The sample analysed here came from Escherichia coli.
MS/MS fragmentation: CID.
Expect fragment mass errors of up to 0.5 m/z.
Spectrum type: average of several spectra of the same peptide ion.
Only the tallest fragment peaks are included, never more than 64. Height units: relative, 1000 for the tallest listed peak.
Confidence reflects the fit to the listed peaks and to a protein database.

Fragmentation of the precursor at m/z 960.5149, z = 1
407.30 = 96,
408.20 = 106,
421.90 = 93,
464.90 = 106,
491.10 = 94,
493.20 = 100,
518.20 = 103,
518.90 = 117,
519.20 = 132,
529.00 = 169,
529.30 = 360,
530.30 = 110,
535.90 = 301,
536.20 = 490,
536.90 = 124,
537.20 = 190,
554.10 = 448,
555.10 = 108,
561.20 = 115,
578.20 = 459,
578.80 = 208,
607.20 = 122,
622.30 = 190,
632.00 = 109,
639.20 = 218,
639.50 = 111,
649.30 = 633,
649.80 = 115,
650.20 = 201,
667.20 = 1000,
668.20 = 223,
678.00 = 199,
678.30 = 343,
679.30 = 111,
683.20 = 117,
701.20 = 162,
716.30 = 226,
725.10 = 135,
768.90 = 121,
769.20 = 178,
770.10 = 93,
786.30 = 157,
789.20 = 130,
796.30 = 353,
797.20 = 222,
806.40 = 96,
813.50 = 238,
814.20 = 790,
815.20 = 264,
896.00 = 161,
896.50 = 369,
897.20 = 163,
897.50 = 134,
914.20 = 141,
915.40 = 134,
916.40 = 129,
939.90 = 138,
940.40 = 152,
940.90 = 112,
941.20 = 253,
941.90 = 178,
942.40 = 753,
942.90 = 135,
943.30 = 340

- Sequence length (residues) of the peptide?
  It contains 9 residues.

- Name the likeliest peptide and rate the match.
  GPQAAEIFK
P(correct): 99%
Competing matches: nothing close

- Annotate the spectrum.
  607.20: y5
678.30: y6
806.40: y7
554.10: b6
667.20: b7
814.20: b8
518.20: y4-H2O
649.30: b7-H2O
796.30: b8-H2O
639.20: a7
786.30: a8
535.90: b6-H2O or y4
942.40: parent-H2O
555.10: b6 13C
668.20: b7 13C
679.30: y6 13C
797.20: b8-H2O 13C
815.20: b8 13C

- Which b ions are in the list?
  b6, b7 and b8.